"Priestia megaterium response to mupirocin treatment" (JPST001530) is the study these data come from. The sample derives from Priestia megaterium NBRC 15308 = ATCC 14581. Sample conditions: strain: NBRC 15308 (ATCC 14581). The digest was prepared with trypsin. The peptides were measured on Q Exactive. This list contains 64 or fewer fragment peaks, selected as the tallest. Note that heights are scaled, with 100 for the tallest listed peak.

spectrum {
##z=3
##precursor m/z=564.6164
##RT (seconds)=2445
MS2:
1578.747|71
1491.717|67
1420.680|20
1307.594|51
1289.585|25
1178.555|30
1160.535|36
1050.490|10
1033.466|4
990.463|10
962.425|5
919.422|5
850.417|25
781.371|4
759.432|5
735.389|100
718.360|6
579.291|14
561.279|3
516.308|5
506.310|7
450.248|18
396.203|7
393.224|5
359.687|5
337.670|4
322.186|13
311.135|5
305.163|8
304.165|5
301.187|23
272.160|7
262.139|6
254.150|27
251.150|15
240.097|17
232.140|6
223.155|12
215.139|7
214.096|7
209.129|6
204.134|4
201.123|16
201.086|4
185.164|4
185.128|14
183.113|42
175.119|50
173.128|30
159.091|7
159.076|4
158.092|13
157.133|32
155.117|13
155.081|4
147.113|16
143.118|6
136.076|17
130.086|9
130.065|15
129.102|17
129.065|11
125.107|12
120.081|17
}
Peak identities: imm. F (120.081); int(AI-CO) (157.133); y1-NH3 (158.092); int(SA) (159.076); a2 (173.128); y1 (175.119); b2-H2O (183.113); int(AI) (185.128); int(AE) (201.086); b2 (201.123); b3-H2O (254.150); b3 (272.160); y2-NH3 (305.163); y2 (322.186); y5-NH3++ (359.687); y3 (450.248); y4-H2O (561.279); y4 (579.291); y5-NH3 (718.360); y5 (735.389); y13-NH3++ (781.371); y6 (850.417); y7-NH3 (962.425); y8-NH3 (1033.466); y8 (1050.490); y9-H2O (1160.535); y9 (1178.555); y10-H2O (1289.585); y10 (1307.594); y11 (1420.680); y12 (1491.717); y13 (1578.747)
Rank 1: LSAIEQAEDREQFR
Confidence: 0.99
Runners-up: none
PTMs: none; Molecular formula: C71H114N22O26; Mass error: -0.1 ppm; Bonds covered: 12 of 13; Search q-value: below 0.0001; Organism: Priestia megaterium; Neutral mass: 1690.827 Da; Residues the ladder does not order: A7-E8